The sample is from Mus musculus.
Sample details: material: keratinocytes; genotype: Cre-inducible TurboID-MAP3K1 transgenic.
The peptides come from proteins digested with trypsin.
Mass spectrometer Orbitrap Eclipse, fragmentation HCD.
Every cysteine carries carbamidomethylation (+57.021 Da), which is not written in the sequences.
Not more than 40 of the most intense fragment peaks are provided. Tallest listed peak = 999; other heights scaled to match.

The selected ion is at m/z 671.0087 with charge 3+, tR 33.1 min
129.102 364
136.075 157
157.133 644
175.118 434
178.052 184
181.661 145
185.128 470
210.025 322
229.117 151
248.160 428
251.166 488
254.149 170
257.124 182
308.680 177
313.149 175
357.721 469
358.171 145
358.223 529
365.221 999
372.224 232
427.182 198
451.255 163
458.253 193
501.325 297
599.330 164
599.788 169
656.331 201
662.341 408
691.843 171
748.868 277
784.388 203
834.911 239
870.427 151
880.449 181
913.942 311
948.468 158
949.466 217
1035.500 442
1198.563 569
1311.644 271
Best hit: LASATANALYSSNLRDDTK (very high, 99%)
Modifications: none
Calculated monoisotopic mass: 2010.0018 Da
Mass error: +1.2 ppm
Explained intensity: 50%
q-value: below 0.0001
Protein: Protein FAM83H (Fam83h, Q148V8)
Species: Mus musculus
Residues the ladder does not order: S12-D17, T18-K19
Ions assigned:
| m/z | ion |
|---|---|
| 157.133 | a2 |
| 1198.563 | y10 |
| 185.128 | b2 |
| 1035.500 | y9 |
| 248.160 | y2 |
| 129.102 | y1-H2O |
| 913.942 | y17++ |
| 748.868 | y13++ |
| 1311.644 | y11 |
| 834.911 | y15++ |
| 949.466 | y18++ |
| 784.388 | y14++ |
| 656.331 | y11++ |
| 257.124 | int(ANA) |
| 691.843 | y12++ |
| 254.149 | b3-H2O |
| 599.788 | y10++ |
| 948.468 | y8 |
| 136.075 | imm(Y) |
| 870.427 | y16++ |
| 358.171 | int(ATAN) |